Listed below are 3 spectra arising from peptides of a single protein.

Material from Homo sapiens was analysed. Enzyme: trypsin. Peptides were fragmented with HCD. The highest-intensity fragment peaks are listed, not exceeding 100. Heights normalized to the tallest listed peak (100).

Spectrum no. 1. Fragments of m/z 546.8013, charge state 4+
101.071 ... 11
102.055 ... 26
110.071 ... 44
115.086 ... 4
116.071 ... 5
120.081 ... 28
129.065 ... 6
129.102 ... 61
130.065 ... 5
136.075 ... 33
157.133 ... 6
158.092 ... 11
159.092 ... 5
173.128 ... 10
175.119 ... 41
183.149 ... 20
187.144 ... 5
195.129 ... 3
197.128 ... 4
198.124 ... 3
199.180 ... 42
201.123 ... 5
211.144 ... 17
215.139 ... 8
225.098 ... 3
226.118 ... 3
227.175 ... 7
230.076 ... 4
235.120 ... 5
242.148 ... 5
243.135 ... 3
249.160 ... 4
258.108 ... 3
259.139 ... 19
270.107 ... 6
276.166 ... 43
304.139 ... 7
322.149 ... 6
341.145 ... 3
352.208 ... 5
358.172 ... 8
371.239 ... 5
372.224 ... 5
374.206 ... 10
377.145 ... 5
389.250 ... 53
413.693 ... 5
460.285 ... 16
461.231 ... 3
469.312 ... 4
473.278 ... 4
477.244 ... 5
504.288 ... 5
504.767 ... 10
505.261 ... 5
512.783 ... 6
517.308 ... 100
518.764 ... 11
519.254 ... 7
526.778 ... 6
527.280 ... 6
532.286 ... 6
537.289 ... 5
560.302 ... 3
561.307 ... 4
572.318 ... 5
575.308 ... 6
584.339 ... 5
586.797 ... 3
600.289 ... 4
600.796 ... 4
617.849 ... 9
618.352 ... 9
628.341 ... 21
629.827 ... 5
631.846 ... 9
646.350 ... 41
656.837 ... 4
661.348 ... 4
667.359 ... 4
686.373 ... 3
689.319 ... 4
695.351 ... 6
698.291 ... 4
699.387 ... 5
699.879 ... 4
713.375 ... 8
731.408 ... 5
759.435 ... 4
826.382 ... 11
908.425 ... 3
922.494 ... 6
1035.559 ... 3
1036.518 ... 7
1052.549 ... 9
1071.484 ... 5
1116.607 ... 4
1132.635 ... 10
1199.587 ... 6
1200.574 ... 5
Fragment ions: [(175.12, "y1+"), (276.17, "y2+"), (389.25, "y3+"), (195.13, "y3++"), (460.29, "y4+"), (517.31, "y5+"), (646.35, "y6+"), (759.44, "y7+"), (922.49, "y8+"), (1132.64, "y10+"), (227.18, "b2+"), (469.31, "b4+"), (584.34, "b5+"), (731.41, "b6+"), (1052.55, "b9+"), (526.78, "b9++"), (575.31, "b10++"), (631.85, "b11++"), (713.38, "b12++"), (158.09, "y1-NH3+"), (259.14, "y2-NH3+"), (371.24, "y3-H2O+"), (372.22, "y3-NH3+"), (628.34, "y6-H2O+"), (199.18, "a2+"), (101.07, "internal GA-CO"), (129.07, "internal GA"), (183.15, "internal PL-CO"), (187.14, "internal LT-CO"), (197.13, "internal LT-H2O"), (211.14, "internal PL"), (215.14, "internal LT"), (225.10, "internal SH"), (230.08, "internal ND"), (235.12, "internal HP"), (242.15, "internal GAL"), (243.14, "internal LE"), (258.11, "internal EGA"), (304.14, "internal PSH-H2O"), (322.15, "internal PSH"), (358.17, "internal KND"), (374.21, "internal PLY"), (377.15, "internal NDF"), (532.29, "internal PSHPL"), (695.35, "internal PSHPLY"), (102.06, "immonium E"), (110.07, "immonium H"), (120.08, "immonium F"), (136.08, "immonium Y"), (527.28, "b9++ isotope")]
Suggested sequence: IIKNDFPSHPLYLEGALTR
P(correct): 99%

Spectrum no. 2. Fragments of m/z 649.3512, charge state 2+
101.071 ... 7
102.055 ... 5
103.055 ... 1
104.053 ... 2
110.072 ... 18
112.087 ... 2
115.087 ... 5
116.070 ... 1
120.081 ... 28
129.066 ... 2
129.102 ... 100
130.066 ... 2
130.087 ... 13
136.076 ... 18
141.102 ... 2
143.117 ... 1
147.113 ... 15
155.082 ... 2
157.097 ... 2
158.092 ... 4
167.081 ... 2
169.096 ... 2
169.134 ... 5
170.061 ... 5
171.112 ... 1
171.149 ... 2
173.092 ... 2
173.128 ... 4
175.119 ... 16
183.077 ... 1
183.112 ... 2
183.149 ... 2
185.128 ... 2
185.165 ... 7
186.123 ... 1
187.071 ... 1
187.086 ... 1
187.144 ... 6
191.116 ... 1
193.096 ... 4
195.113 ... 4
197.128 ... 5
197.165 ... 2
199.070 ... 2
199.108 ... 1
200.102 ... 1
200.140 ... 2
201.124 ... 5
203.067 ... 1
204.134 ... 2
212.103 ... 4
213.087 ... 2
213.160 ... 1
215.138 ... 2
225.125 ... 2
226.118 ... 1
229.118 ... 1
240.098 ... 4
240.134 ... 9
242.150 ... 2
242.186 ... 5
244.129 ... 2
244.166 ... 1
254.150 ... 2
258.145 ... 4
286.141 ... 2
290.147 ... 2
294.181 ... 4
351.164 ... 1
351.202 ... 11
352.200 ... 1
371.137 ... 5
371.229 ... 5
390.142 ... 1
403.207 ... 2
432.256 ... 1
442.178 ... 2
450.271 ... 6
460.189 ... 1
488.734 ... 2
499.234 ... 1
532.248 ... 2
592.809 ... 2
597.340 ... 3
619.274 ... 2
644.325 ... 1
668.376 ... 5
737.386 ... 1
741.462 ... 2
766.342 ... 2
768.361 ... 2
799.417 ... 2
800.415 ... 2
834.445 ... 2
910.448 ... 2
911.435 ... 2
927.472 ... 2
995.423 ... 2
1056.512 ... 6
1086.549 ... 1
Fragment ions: [(147.11, "y1+"), (294.18, "y2+"), (351.20, "y3+"), (450.27, "y4+"), (597.34, "y5+"), (668.38, "y6+"), (799.42, "y7+"), (927.47, "y8+"), (1056.51, "y9+"), (592.81, "y10++"), (242.19, "b2+"), (371.23, "b3+"), (129.10, "y1-H2O+"), (130.09, "y1-NH3+"), (910.45, "y8-NH3+"), (460.19, "internal EQMA"), (101.07, "immonium Q"), (102.06, "immonium E"), (104.05, "immonium M"), (120.08, "immonium F")]
Suggested sequence: LKEQMAFVGFK
P(correct): 99%

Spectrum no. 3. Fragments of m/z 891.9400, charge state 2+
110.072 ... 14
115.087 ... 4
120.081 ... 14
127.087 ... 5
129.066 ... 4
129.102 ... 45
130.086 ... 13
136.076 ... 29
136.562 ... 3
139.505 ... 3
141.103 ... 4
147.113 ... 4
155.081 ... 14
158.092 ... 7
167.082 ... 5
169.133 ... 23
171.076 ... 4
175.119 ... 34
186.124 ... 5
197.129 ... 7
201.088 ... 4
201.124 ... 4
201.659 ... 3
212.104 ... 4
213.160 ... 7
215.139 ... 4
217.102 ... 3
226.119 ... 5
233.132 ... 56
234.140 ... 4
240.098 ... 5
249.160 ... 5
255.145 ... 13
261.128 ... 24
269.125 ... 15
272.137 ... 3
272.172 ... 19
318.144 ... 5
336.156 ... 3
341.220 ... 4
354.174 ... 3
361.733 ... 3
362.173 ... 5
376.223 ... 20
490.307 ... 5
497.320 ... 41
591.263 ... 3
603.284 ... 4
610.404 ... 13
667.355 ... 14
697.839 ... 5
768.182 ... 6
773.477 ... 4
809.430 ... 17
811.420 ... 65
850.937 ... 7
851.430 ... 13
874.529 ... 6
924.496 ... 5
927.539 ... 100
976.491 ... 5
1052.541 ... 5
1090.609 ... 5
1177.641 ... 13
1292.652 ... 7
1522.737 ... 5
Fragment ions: [(175.12, "y1+"), (272.17, "y2+"), (497.32, "y4+"), (610.40, "y5+"), (773.48, "y6+"), (927.54, "y8+"), (1090.61, "y9+"), (1177.64, "y10+"), (1292.65, "y11+"), (1522.74, "y13+"), (261.13, "b2+"), (362.17, "b3+"), (158.09, "y1-NH3+"), (255.15, "y2-NH3+"), (809.43, "y14-H2O++"), (197.13, "b2-CH4SO+"), (233.13, "a2+"), (127.09, "internal PG-CO"), (155.08, "internal PG"), (215.14, "internal IT"), (318.14, "internal YPG"), (136.08, "immonium Y")]
Suggested sequence: M[Oxidation]ITEDSYPGYIPKPR
P(correct): 99%

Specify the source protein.
Cell migration-inducing and hyaluronan-binding protein (CEMIP, Q8WUJ3).

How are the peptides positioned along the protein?
MITEDSYPGYIPKPR (650-664), IIKNDFPSHPLYLEGALTR (1018-1036), LKEQMAFVGFK (1318-1328).

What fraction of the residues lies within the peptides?
Coverage by residue: 45 of 1361 (3%).